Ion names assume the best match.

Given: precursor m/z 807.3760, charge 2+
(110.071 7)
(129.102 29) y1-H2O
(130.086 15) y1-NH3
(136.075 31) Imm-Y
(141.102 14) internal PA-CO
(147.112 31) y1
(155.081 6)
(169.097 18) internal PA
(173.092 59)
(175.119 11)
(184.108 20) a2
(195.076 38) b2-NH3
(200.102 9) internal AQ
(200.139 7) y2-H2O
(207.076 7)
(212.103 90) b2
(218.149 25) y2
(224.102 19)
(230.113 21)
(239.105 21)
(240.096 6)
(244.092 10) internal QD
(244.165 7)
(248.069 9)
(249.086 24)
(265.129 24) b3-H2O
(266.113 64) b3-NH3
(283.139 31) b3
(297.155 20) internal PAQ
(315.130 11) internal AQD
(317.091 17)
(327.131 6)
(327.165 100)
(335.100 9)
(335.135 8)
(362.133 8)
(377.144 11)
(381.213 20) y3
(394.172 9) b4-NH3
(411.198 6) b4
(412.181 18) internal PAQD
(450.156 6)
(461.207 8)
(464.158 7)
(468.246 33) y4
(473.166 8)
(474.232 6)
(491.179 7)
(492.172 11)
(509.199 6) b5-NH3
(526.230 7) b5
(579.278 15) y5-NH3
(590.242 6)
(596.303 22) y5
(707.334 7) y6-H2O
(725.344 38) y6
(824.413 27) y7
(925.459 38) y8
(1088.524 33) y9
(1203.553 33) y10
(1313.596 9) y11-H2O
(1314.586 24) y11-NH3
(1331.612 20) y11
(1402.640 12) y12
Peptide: NPAQDYTVEQSYAK
Posterior probability: 0.99
Modifications: none; Elemental formula: C70H104N18O26; Precursor mass error: +0.3 ppm; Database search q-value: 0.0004; Protein: Membralin isoform X1 (LOC118265916, A0A9R0DP02); Taxon: Spodoptera frugiperda

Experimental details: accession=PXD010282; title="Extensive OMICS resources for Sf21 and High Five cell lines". The study covers Spodoptera frugiperda and Trichoplusia ni. Conditions of this sample: strain: Sf21; material: cells; extract: tryptic peptides, high pH reversed-phase prefractionated; method: MaxQuant Andromeda peak list, HCD FTMS. Proteins were cut into peptides with trypsin. Fragment m/z values are singly charged equivalents where a charge could be assigned, and as recorded otherwise.